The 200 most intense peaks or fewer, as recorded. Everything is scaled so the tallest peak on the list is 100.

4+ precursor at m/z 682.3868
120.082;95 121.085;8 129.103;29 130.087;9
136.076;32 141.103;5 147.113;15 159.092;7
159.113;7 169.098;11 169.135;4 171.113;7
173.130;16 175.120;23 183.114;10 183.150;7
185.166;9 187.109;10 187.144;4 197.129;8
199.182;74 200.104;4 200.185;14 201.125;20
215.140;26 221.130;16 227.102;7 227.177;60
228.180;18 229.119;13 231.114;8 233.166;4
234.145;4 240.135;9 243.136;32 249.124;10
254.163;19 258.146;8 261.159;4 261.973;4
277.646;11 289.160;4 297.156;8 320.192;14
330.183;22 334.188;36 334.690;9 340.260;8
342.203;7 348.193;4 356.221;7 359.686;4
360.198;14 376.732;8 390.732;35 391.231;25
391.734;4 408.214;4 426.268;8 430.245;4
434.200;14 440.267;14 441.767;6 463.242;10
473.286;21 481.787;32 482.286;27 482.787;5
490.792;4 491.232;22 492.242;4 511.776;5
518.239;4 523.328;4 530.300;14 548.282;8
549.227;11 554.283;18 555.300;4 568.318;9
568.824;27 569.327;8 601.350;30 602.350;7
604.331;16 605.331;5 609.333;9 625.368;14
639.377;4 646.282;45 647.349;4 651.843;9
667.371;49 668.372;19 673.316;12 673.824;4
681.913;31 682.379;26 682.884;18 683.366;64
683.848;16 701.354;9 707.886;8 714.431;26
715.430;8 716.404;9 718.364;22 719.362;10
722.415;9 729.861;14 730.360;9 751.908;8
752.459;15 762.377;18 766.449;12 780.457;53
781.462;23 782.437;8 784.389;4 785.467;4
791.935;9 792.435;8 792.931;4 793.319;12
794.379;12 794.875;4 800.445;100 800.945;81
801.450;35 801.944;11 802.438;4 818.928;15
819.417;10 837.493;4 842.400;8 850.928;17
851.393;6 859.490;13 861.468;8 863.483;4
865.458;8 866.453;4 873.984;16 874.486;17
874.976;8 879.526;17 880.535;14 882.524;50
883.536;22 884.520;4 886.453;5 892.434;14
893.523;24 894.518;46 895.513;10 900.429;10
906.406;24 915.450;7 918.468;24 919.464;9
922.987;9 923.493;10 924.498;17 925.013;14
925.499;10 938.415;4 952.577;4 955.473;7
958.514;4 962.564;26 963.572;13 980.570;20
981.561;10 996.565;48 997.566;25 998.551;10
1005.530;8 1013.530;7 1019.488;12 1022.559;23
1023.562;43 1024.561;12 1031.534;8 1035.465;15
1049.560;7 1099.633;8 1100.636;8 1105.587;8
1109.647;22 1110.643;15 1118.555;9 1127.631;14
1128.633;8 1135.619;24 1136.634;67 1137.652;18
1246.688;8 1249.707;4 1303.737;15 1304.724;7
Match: RPHYLLVTFPAQGHINPALQLANR, probability 99%
Mods: none | Precursor error: +9.2 ppm | Intensity explained: 53% | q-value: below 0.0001 | Stretches of unproven order: R1-P2, H3-Y4
Marked peaks: y15++ (800.445), imm(F) (120.082), y15++ isotope (800.945), internal LL-CO (199.182), internal LL (227.177), b6+ (780.457), y8+ (882.524), b5+ (667.371), y9+ (996.565), b5++ (334.188), b6++ (390.732), y15++ 2nd isotope (801.450), b8-H2O++ (481.787), imm(Y) (136.076), y5+ (601.350), b8-H2O++ isotope (482.286), y6+ (714.431), b8-H2O+ (962.564), b6++ isotope (391.231), y9+ isotope (997.566), y1+ (175.120), b6+ isotope (781.462), internal VTF-H2O (330.183), y10+ (1109.647), y4+ (473.286), b8+ (980.570), internal VT (201.125), b2+ (254.163), b5+ isotope (668.372), b4+ (554.283), internal LL isotope (228.180), b7+ (879.526), y16++ isotope (874.486), y17++ (924.498), internal VT-CO (173.130), b10-NH3++ (604.331), internal TF-CO (221.130), y16++ (873.984), y12+ (1303.737), a6+ (752.459), y10+ isotope (1110.643), b9+ (1127.631), b7++ (440.267), y3+ (360.198), internal LL-CO isotope (200.185), b7+ isotope (880.535), b8-H2O+ isotope (963.572), b4++ (277.646), internal PA (169.098), b16++ isotope (923.493), internal VT-H2O (183.114), b18-NH3++ (998.551), internal TF (249.124), b3-H2O++ (187.109), y15-NH3++ (791.935), y13++ (716.404), b16++ (922.987), b5++ isotope (334.690), internal TF-H2O (231.114), internal PAQ (297.156), y14++ (751.908), y11+ (1246.688), y16-NH3++ (865.458), b9+ isotope (1128.633), y15-NH3++ isotope (792.435), imm(F) isotope (121.085), y6+ isotope (715.430), y13-NH3++ (707.886), y5+ isotope (602.350), y8++ (441.767), internal PA-CO (141.103), b8-H2O++ 2nd isotope (482.787), b8++ (490.792), a8+ (952.577), b11-H2O++ (639.377), y7+ (785.467), y15-NH3++ 2nd isotope (792.931), internal AQ (200.104), y2+ (289.160), b6++ 2nd isotope (391.734), internal PALQL (523.328), internal VTF (348.193)

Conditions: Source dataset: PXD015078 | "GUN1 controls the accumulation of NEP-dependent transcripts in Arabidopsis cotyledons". The sample was prepared from Arabidopsis thaliana. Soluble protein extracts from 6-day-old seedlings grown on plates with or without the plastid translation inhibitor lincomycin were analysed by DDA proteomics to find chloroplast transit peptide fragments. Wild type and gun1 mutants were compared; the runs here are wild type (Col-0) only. The sample: strain: Col-0; genotype: wild type; material: seedlings (cotyledons); treatment: lincomycin; time: 6 days after sowing; extract: soluble protein fraction. Proteolysis: trypsin. Instrument for these spectra: Q Exactive.